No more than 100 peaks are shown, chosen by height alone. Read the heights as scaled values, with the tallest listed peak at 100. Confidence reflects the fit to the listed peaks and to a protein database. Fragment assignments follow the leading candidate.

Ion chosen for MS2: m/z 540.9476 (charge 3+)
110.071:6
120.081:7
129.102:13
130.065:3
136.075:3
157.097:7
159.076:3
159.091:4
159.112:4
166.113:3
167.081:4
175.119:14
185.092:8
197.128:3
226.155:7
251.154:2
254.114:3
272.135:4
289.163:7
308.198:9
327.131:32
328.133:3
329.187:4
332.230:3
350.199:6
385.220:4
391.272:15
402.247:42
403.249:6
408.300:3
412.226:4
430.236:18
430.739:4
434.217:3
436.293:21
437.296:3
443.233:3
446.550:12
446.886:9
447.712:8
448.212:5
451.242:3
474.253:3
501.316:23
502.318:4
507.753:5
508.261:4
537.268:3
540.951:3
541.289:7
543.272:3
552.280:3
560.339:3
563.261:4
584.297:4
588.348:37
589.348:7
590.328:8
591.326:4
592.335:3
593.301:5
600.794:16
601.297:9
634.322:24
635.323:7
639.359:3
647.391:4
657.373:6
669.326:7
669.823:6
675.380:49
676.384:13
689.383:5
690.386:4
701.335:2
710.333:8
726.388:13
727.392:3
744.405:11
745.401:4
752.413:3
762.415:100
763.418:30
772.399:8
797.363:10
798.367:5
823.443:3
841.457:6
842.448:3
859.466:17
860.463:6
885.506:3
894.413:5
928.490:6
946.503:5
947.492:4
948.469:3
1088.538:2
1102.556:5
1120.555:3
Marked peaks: 175.12 [y1], 166.11 [y2²⁺], 350.20 [y6²⁺], 443.23 [y8²⁺], 507.75 [y9²⁺], 600.79 [y10²⁺], 669.33 [y11²⁺], 446.55 [y11³⁺], 434.22 [y8-H2O²⁺], 540.95 [prec³⁺], 110.07 [imm. H], 159.09 [imm. W], 446.89 [y11³⁺ M+1], 601.30 [y10²⁺ M+1], 669.82 [y11²⁺ M+1]
Sequence: VAIHWEGEPVGDRR
Match probability: 90%
Formula: C71H109N23O21; Theoretical neutral mass: 1619.8168 Da; Protein: Acetyl-coenzyme A synthetase (acsA, P9WQD1); Species: Mycobacterium tuberculosis; Precursor neutral mass: 1619.821 Da; Order not shown by the fragments: V1-I3, G7-E8, P9-D12
Another precursor seems to contribute: KPPLPGGDPSSSVLNR [z=3] - 226.16 [b2], 289.16 [y2], 402.25 [y3], 436.29 [b4], 501.32 [y4], 588.35 [y5], 647.39 [b7], 675.38 [y6], 762.42 [b8], 859.47 [b9], 946.50 [b10], 1088.54 [y11]

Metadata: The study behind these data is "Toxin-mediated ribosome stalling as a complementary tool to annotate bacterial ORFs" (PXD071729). Species of origin: Mycobacterium tuberculosis H37Rv. Proteolysis was carried out with trypsin. Which instrument? Orbitrap Eclipse.